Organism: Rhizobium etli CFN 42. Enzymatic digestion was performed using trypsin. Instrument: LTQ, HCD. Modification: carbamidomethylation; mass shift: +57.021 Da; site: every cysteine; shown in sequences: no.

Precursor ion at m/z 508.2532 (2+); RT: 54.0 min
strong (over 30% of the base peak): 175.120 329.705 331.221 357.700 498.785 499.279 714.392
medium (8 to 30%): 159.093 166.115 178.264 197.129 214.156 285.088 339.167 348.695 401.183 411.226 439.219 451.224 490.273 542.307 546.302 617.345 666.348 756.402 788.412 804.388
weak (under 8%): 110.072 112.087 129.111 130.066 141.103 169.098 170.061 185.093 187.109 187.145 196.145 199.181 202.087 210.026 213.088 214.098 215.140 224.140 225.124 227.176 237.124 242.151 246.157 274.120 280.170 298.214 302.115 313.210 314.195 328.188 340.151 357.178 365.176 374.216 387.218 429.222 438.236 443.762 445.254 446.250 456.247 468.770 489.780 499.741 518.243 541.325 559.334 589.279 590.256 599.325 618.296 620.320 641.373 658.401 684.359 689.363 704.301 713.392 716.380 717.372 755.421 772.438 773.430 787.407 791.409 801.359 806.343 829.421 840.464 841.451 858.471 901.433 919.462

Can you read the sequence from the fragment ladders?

The precursor sits at m/z 508.2532 with charge 2+, so the neutral mass is 1014.492 Da.

The y-ion series, read from the C-terminus, with a start of 19.018 (water plus a proton):
y1 175.120: +156.102 = R
y2 246.157: +71.037 = A
y3 374.216: +128.059 = Q
y4 445.254: +71.038 = A
y5 546.302: +101.048 = T
y6 617.345: +71.043 = A
y7 714.392: +97.047 = P
y8 829.421: +115.029 = D
Difference between MH+ and the last y ion: 186.08 = W

WDPATAQAR is the matched peptide, and its calculated mass is 1014.488 Da.

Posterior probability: 0.99
Fragment ions:
* 112.087 = imm R-NH3
* 159.093 = imm W
* 175.120 = y1
* 246.157 = y2
* 274.120 = a2
* 302.115 = b2
* 348.695 = y7-H2O++
* 357.700 = y7++
* 374.216 = y3
* 445.254 = y4
* 499.741 = precursor-NH3++
* 546.302 = y5
* 599.325 = y6-H2O
* 617.345 = y6
* 714.392 = y7
* 829.421 = y8
Likely also present: QLDVLDRR, charge 2, m/z 507.79; its peaks: b2 242.151, y2 331.221, b3 357.178, y3 446.250, b4 456.247, y4 559.334, y5 658.401, b6 684.359, y6 773.430, b7 840.464